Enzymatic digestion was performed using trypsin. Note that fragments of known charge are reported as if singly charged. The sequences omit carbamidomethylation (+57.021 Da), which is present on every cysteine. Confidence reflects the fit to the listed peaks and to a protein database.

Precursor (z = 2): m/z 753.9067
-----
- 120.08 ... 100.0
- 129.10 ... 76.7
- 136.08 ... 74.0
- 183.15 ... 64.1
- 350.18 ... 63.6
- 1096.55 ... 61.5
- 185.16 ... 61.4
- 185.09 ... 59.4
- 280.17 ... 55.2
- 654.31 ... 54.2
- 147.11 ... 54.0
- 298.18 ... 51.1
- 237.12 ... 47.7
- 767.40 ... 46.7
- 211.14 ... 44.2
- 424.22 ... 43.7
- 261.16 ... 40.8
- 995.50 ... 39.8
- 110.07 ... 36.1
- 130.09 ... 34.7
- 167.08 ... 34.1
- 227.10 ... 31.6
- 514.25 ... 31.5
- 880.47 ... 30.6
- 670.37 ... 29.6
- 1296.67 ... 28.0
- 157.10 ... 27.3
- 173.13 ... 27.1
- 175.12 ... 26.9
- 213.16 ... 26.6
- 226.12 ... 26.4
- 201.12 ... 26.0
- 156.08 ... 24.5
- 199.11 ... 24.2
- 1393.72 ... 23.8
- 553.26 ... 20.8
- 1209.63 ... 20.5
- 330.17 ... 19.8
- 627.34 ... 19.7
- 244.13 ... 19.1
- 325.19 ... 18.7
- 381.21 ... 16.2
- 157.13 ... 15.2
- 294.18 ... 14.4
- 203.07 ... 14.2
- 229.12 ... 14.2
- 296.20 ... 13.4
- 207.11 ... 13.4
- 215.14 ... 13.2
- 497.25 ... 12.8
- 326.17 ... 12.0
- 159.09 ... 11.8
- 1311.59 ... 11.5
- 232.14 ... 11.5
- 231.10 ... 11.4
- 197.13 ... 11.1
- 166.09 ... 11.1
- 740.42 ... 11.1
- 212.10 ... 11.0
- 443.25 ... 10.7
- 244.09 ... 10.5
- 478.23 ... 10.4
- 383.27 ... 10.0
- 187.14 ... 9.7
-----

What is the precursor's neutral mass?
1505.799 Da, where the mass equals 2 times (m/z − 1.00728).

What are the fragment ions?
147.11,y1
261.16,y2
424.22,y3
553.26,y4
654.31,y5
767.40,y6
880.47,y7
995.50,y8
1096.55,y9
1209.63,y10
1296.67,y11
1393.72,y12
211.14,b2
298.18,b3
627.34,b6
740.42,b7
129.10,y1-H2O
130.09,y1-NH3
244.13,y2-NH3
280.17,b3-H2O
183.15,a2
157.10,internal PS-CO
167.08,internal PS-H2O
173.13,internal SL-CO
185.09,internal PS
187.14,internal LT-CO
197.13,internal LT-H2O
201.12,internal SL
215.14,internal LT
229.12,internal DI
231.10,internal TE
330.17,internal LTD
443.25,internal LTDI
514.25,internal PSLTD
136.08,imm. Y

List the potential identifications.
LPSLTDILTEYNK (very strong, 99%)